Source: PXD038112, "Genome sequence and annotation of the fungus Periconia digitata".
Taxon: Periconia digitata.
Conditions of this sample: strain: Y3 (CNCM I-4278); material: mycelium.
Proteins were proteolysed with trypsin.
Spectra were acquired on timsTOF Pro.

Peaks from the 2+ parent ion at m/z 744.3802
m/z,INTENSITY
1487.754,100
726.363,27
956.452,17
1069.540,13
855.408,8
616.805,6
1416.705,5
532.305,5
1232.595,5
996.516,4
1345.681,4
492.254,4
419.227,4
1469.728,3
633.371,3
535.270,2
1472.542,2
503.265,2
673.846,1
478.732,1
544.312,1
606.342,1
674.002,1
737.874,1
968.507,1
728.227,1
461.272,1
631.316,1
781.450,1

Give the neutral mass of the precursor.
The m/z less the proton mass (1.00728), all multiplied by 2, is 1486.746 Da.

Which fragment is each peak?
{"y4": 492.254, "y6": 726.363, "y7": 855.408, "y8": 956.452, "y8²⁺": 478.732, "y9": 1069.540, "y9²⁺": 535.270, "y10": 1232.595, "y10²⁺": 616.805, "y11": 1345.681, "y12": 1416.705, "b4": 419.227, "b5": 532.305, "b9": 996.516, "p": 1487.754, "int. ALYL": 461.272}

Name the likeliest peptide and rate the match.
* AALYLTEPHPYGR (firm, 99%)

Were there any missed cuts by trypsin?
It has none.